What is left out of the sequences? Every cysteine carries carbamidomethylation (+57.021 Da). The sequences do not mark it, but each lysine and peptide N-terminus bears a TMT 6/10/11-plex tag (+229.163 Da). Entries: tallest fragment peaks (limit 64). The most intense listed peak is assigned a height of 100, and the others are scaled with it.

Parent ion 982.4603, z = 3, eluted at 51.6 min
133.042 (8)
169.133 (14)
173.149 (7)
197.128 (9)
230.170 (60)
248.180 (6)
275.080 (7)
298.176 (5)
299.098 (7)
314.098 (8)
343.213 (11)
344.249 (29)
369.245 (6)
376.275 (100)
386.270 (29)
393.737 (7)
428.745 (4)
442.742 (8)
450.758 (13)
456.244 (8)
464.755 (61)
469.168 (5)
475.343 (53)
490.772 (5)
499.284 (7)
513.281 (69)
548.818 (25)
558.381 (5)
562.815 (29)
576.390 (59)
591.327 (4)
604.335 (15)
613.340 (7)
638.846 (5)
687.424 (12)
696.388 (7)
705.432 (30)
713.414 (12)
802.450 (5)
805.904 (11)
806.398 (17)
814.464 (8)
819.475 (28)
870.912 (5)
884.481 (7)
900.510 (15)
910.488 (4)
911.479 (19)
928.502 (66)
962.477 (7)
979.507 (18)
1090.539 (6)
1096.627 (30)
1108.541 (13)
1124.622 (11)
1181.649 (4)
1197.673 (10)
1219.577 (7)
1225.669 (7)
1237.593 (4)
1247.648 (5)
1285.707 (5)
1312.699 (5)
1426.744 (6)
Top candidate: RPTETNPVTSNS(ph)DEECNETVK (95%)
Calculated monoisotopic mass: 2944.3527 Da
Matched intensity: 83%
From protein: Transcriptional regulator ATRX (ATRX, P46100)
Fragment assignments:
| m/z | ion |
|---|---|
| 376.28 | y1 |
| 475.34 | y2 |
| 576.39 | y3 |
| 705.43 | y4 |
| 819.48 | y5 |
| 979.51 | y6 |
| 1108.54 | y7 |
| 1237.59 | y8 |
| 386.27 | b1 |
| 713.41 | b4 |
| 814.46 | b5 |
| 928.50 | b6 |
| 464.76 | b6 2+ |
| 513.28 | b7 2+ |
| 1124.62 | b8 |
| 562.82 | b8 2+ |
| 1225.67 | b9 |
| 613.34 | b9 2+ |
| 1312.70 | b10 |
| 1426.74 | b11 |
| 558.38 | y3-H2O |
| 687.42 | y4-H2O |
| 802.45 | y5-NH3 |
| 962.48 | y6-NH3 |
| 1090.54 | y7-H2O |
| 1219.58 | y8-H2O |
| 696.39 | b4-NH3 |
| 910.49 | b6-H2O |
| 911.48 | b6-NH3 |
| 456.24 | b6-NH3 2+ |
| 604.34 | b9-H2O 2+ |
| 805.90 | b13-H3PO4 2+ |
| 900.51 | a6 |
| 1096.63 | a8 |
| 1197.67 | a9 |
| 169.13 | internal PV-CO |
| 197.13 | internal PV |
| 275.08 | internal CN |
| 298.18 | internal PVT |
| 133.04 | imm(C(cam)) |
| 230.17 | whole tag |
| 806.40 | b13-H3PO4 2+ M+1 |

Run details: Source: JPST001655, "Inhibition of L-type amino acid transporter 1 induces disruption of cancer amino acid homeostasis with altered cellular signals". Sample: Homo sapiens. Sample conditions: material: biliary tract cancer cells; strain: KKU-100; time: 15 min; extract: Fe(III)-IMAC phosphopeptide enrichment. Cleaved with trypsin. For these measurements the instrument was Q Exactive.